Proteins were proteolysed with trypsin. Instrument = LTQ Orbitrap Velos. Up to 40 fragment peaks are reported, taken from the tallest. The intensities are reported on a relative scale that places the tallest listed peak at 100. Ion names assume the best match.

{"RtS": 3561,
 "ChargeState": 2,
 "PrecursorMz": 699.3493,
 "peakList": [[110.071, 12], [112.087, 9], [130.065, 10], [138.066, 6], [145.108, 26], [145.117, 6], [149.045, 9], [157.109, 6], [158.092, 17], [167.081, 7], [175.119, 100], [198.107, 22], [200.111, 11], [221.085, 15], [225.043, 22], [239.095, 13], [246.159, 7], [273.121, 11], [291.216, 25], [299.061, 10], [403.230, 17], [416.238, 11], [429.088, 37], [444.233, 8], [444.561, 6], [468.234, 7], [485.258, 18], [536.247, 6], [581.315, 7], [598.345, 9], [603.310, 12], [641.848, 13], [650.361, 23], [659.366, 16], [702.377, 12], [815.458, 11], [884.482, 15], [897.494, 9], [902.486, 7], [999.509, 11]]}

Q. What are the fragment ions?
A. y1 = 175.12; y3 = 403.23; y5 = 603.31; y6 = 702.38; y7 = 815.46; b2 = 416.24; y1-H2O = 157.11; y1-NH3 = 158.09; y2-NH3 = 273.12; y8-H3PO4 = 884.48; y9-H3PO4 = 999.51; b3-H3PO4 = 485.26; b4-H3PO4 = 598.35; b7-H3PO4 = 897.49; parent-H3PO4(2+) = 650.36; imm R-NH3 = 112.09; whole tag = 145.11

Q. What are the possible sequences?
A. (+144.10)-RDS(+79.97)IVAELDR 99%

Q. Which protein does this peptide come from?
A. Coatomer subunit epsilon (COPE, O14579), residues 97 to 106.

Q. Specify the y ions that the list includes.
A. y1, y3, y5, y6 and y7.

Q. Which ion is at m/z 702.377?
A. The identity of the m/z 702.377 peak is y6: the last 6 residues (VAELDR), charge 1+.